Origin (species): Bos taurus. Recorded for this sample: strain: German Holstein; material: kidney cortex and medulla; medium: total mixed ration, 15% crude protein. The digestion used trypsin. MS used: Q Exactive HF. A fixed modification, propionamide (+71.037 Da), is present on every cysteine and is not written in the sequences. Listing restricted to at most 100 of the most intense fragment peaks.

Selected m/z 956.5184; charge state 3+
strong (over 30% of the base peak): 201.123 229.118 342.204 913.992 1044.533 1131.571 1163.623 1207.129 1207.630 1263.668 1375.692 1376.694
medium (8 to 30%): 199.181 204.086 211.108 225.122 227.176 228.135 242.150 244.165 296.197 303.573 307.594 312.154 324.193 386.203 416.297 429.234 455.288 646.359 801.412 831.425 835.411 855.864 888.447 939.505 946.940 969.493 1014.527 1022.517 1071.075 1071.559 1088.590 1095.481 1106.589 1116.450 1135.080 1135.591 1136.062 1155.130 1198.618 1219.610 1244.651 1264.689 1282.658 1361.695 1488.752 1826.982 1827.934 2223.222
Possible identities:
1) EVILSGGAINSPQLLMLSGVGNADDLRK [near certain, 99%]
Molecular formula: C123H211N35O41S; Theoretical neutral mass: 2866.5222 Da; Precursor mass error: +3.9 ppm; Explained intensity: 74%; Backbone bonds with an ion: 17 of 27; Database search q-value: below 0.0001; Source protein: Choline dehydrogenase (CHDH, E1BES2); Location: 319-346; Neutral mass: 2866.533 Da; Order not fixed by the main ion series: E1-V2, N10-S11, P12-L15, G19-V20, N22-A23, L26-K28
Peak identities: 199.181 internal-IL-CO; 201.123 a2+; 211.108 b2-H2O+; 227.176 internal-IL; 228.135 internal-IN; 229.118 b2+; 242.150 internal-QL; 324.193 b3-H2O+; 342.204 b3+; 386.203 internal-AINS; 416.297 y3+; 455.288 b4+; 646.359 y5+; 831.425 y7+; 888.447 y8+; 913.992 y17++; 969.493 y9-H2O+; 1014.527 y19++; 1044.533 y10+; 1071.075 y20++; 1106.589 y21++; 1131.571 y11+; 1135.080 y22++; 1135.591 y22++ 13C; 1163.623 y23++; 1198.618 y24-NH3++; 1207.129 y24++; 1207.630 y24++ 13C; 1244.651 y12+; 1263.668 y25++; 1375.692 y13+; 1376.694 y13+ 13C; 1826.982 y17+